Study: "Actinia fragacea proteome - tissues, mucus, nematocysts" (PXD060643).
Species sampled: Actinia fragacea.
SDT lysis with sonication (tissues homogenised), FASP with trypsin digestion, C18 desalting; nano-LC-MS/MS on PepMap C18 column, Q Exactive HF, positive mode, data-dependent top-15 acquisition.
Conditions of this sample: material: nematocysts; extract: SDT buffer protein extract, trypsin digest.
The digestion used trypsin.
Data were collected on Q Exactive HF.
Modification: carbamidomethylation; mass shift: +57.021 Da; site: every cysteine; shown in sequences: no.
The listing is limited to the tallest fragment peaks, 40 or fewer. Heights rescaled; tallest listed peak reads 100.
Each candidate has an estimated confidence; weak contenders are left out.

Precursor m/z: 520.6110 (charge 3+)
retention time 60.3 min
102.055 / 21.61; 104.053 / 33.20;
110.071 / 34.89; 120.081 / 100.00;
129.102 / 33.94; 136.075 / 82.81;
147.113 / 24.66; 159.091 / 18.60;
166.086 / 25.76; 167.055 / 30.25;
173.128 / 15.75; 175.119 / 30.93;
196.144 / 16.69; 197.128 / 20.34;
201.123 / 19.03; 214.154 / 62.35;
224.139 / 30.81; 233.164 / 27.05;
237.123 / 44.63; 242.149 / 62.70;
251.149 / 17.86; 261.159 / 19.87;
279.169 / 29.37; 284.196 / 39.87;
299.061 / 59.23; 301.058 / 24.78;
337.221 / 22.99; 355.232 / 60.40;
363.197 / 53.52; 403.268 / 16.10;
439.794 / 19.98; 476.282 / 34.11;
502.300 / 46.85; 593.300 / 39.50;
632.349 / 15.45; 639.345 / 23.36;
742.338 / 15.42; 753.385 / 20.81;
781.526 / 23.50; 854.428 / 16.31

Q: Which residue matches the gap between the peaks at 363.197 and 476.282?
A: Taking the difference yields 113.085, in agreement with leucine or isoleucine (L/I), residue mass 113.084.

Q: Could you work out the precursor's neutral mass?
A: 1558.811 Da, where the mass equals 3 times (m/z − 1.00728).

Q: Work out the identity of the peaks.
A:
- 175.119: y1 +R
- 363.197: y3 +TS
- 476.282: y4 +L
- 639.345: y5 +Y
- 753.385: y6 +N
- 854.428: y7 +T
- 251.149: b2 +HL
- 593.300: b6
- 284.196: int(LGI)
- 110.071: Imm-H
- 136.075: Imm-Y

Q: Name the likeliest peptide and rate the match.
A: HLGIDGLTNYLTSR
Conf.: firm